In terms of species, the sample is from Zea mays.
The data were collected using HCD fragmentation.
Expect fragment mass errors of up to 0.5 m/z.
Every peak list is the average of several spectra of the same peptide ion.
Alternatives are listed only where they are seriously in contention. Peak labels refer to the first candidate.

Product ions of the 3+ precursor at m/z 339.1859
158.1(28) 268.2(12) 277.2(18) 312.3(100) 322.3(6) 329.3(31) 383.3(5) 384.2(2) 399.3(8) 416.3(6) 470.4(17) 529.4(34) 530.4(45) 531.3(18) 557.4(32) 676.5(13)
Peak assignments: y2 +HR = 312.3; y4 +AF = 530.4; b5 = 557.4; y1-NH3 = 158.1; a3 = 329.3; a6 = 676.5; y4 iso1 = 531.3
Sequence: SRLEAFHR
Certainty: 90%
Intensity explained: 71%
Backbone bonds with an ion: 3 of 7
Order not shown by the fragments: S1-E4, H7-R8